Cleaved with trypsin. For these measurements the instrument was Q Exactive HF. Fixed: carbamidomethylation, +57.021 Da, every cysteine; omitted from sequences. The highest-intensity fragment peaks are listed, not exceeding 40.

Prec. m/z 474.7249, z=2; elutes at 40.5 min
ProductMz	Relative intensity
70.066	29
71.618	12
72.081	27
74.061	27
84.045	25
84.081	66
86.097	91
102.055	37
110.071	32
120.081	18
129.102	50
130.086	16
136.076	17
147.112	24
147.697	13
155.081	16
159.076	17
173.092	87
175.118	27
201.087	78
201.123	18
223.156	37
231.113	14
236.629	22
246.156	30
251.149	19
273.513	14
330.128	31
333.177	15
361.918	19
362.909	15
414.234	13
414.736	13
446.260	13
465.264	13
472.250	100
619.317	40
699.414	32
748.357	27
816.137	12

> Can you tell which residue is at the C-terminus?
Arginine [R].

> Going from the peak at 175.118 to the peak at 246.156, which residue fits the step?
The residue matching the gap of 71.038 is alanine (A), residue mass 71.037.

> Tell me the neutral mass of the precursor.
M = (m/z − 1.00728) × 2 = 947.435 Da.

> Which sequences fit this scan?
AEEFPEAR [99%]

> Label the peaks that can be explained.
m/z 472.250: y4
m/z 173.092: a2
m/z 201.087: b2
m/z 619.317: y5
m/z 102.055: Imm-E
m/z 330.128: b3
m/z 246.156: y2
m/z 70.066: Imm-P
m/z 748.357: y6
m/z 175.118: y1
m/z 84.045: Imm-E-18
m/z 236.629: y4^2+
m/z 120.081: Imm-F